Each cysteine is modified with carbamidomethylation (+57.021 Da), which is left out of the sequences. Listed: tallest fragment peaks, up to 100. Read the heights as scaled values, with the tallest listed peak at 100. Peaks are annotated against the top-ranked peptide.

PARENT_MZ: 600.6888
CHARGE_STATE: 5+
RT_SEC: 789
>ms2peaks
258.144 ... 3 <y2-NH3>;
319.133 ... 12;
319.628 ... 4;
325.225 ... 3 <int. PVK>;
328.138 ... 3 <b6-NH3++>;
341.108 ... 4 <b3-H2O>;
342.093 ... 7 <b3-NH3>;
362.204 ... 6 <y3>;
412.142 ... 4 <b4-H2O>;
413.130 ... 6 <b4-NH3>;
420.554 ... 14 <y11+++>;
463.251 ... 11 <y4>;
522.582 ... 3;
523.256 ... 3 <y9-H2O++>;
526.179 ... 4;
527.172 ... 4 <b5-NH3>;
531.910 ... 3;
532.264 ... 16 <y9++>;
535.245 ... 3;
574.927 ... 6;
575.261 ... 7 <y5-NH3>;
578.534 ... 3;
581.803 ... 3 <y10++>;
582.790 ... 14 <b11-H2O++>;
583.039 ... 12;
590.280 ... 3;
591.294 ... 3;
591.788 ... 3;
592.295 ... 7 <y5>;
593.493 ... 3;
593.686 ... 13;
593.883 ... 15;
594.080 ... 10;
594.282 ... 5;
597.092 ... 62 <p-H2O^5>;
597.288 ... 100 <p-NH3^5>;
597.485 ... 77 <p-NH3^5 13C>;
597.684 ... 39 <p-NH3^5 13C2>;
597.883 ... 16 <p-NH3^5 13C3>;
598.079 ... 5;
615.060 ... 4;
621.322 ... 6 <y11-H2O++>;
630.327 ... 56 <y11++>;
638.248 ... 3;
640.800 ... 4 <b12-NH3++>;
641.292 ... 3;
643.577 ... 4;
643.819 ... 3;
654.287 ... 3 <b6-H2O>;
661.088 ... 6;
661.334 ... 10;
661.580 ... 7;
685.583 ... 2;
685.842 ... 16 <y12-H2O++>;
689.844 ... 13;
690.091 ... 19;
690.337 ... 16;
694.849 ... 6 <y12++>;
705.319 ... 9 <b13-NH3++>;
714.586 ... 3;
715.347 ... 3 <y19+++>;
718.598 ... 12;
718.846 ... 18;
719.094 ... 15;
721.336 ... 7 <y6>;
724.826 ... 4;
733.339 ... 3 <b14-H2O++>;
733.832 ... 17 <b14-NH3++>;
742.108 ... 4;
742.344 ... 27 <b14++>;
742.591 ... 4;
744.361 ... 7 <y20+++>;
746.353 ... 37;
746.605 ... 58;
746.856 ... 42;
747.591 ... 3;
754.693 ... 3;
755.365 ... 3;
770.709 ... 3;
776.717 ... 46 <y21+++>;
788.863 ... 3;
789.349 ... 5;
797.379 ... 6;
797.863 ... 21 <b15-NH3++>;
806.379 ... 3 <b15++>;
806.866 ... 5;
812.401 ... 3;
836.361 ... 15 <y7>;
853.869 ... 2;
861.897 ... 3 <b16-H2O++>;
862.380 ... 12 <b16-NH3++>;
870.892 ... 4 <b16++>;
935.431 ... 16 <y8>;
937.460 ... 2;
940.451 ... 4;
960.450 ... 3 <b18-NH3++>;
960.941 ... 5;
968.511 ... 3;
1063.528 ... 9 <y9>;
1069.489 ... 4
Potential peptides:
  QDDANKPSLRGDEGQEPVKVDEETSQK | confident, 99%
Mods: none; Mass error: -1.3 ppm; Explained intensity: 61%; Cleavages seen: 14 of 26; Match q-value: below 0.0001; Organism: Myxococcus xanthus; Observed mass: 2998.408 Da; Order not fixed by the main ion series: Q1-K6, L9-G14, S25-K27

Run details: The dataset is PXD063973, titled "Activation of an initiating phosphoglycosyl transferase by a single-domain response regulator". Species sampled: Myxococcus xanthus DK 1622. The sample: strain: DK1622 background; material: cells. Proteolysis: trypsin. For these measurements the instrument was Orbitrap Exploris 480 and fragmentation was done by HCD.